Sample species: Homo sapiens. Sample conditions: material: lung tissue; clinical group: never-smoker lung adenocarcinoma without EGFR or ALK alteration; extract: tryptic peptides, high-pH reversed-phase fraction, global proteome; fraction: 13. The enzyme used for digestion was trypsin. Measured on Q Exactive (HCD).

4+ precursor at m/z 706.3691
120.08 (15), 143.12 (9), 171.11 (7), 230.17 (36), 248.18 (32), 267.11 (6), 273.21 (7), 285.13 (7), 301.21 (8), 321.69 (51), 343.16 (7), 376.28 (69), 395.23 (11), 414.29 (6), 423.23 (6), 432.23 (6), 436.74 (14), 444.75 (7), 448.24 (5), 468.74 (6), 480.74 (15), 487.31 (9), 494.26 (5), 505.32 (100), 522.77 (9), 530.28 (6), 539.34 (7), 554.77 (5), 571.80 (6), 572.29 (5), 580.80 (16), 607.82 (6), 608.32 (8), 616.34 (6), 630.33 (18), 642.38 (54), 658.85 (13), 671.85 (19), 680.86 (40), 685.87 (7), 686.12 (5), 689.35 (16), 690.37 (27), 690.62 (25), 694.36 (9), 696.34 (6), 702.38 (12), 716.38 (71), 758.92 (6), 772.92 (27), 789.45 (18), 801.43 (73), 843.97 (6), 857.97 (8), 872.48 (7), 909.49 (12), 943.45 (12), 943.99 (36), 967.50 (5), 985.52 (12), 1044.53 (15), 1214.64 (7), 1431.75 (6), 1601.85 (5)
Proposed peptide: [TMT6plex]-ALC[Carbamidomethyl]DRDVTVTAIGIGDM[Oxidation]FHEK[TMT6plex] (very strong)
Modified residues: a TMT 6/10/11-plex tag on the N-terminus, carbamidomethylation on C3, oxidation on M17 and a TMT 6/10/11-plex tag on K21
Chemical formula: C116[13C]8H202N30[15N]2O38S2
Matched intensity: 84%
Bond coverage: 18 of 20
Protein: Collagen alpha-2(VI) chain (COL6A2, P12110)
Protein positions: 746-766
Measured neutral mass: 2821.447 Da
Stretches of unproven order: C3-D4, G15-D16
Peak annotations:
120.08 15 imm(F)
143.12 9 IG-CO internal
171.11 7 IG internal
230.17 36 whole tag
248.18 32 unassigned
267.11 6 HE internal
273.21 7 a1
285.13 7 FH internal
301.21 8 b1
321.69 51 y3++
343.16 7 GIGD internal
376.28 69 y1
395.23 11 y4++
414.29 6 b2
423.23 6 b5++
432.23 6 unassigned
436.74 14 y5-CH4SO++
444.75 7 unassigned
448.24 5 unassigned
468.74 6 y5++
480.74 15 b6++
487.31 9 y2-H2O
494.26 5 unassigned
505.32 100 y2
522.77 9 y7-CH4SO++
530.28 6 b7++
539.34 7 unassigned
554.77 5 y7++
571.80 6 b8-H2O++
572.29 5 b8-NH3++
580.80 16 b8++
607.82 6 unassigned
608.32 8 unassigned
616.34 6 unassigned
630.33 18 b9++
642.38 54 y3
658.85 13 unassigned
671.85 19 b10-H2O++
680.86 40 b10++
685.87 7 unassigned
686.12 5 unassigned
689.35 16 b4
690.37 27 p-CH4SO++++
690.62 25 p-CH4SO++++ 13C
694.36 9 unassigned
696.34 6 unassigned
702.38 12 unassigned
716.38 71 b11++
758.92 6 unassigned
772.92 27 b12++
789.45 18 y4
801.43 73 b13++
843.97 6 unassigned
857.97 8 b14++
872.48 7 y5-CH4SO
909.49 12 unassigned
943.45 12 b6-NH3
943.99 36 b16++
967.50 5 unassigned
985.52 12 unassigned
1044.53 15 y7-CH4SO
1214.64 7 y9-CH4SO
1431.75 6 b11
1601.85 5 b13